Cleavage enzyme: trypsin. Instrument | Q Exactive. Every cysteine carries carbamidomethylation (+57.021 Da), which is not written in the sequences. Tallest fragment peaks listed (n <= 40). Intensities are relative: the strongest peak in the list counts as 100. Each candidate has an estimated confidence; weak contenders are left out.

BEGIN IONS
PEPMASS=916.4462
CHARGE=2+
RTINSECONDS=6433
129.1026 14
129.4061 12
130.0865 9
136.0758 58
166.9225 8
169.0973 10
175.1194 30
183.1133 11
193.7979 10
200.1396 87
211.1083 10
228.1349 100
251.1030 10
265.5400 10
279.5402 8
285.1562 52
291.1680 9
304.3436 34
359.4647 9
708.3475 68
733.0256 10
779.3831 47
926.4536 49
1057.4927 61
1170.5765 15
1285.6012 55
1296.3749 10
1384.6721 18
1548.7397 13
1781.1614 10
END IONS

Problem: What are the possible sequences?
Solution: NLGYVDIMFAPWSYR
Confidence: near certain
Other contenders: nothing close

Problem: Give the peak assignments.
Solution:
* 175.1194 = y1
* 708.3475 = y5
* 779.3831 = y6
* 926.4536 = y7
* 1057.4927 = y8
* 1170.5765 = y9
* 1285.6012 = y10
* 1384.6721 = y11
* 228.1349 = b2
* 285.1562 = b3
* 211.1083 = b2-NH3
* 200.1396 = a2
* 169.0973 = internal-AP
* 251.1030 = internal-SY
* 136.0758 = Y immonium

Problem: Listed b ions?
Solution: b2 and b3.

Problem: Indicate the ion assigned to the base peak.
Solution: At m/z 228.1349 the ion is b2, which denotes the first 2 residues (NL), charge 1+.

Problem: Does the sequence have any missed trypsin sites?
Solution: No, none.

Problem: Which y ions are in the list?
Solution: y1, y5, y6, y7, y8, y9, y10 and y11.